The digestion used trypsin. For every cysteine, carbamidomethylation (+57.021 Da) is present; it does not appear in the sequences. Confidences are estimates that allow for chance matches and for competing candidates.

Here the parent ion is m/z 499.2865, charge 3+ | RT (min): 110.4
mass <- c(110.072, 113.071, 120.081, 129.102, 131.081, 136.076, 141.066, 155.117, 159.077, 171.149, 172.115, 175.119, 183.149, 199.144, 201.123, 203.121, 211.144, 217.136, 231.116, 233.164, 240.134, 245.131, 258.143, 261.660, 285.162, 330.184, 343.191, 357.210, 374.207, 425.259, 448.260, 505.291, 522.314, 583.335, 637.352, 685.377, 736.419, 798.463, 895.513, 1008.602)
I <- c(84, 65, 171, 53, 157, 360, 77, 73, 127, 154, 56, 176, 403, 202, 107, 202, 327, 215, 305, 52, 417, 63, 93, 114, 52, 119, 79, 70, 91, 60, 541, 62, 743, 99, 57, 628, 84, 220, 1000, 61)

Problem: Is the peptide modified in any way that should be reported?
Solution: No, there is none to report.

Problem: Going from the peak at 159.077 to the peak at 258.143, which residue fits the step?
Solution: The residue mass of valine (V) is 99.068, which matches the gap of 99.066.

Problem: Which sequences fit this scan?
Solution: GTVVMIPIYPLHR
Est. probability: 0.99
Close rivals: -

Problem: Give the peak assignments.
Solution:
mz,ion
110.072,H immonium
131.081,a2
136.076,Y immonium
141.066,b2-H2O
159.077,b2
171.149,int VV-CO
175.119,y1
183.149,int IP-CO
199.144,int VV
201.123,int TV
203.121,int VM-CO
211.144,int IP
217.136,int MI-CO
231.116,int VM
240.134,b3-H2O
245.131,int MI
258.143,b3
261.660,y4 2+
330.184,int VVM
343.191,y5 2+
357.210,b4
374.207,int PIY
425.259,y3
448.260,y7 2+
505.291,y4-NH3
522.314,y4
685.377,y5
798.463,y6
895.513,y7
1008.602,y8

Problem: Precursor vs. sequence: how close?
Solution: The calculated value is m/z 499.2866, and the resulting error is -0.3 ppm.

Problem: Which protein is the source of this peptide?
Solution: Cytochrome P450 3A25 (Cyp3a25, O09158), residues 391 to 403 (other genes whose proteins hold it: 1).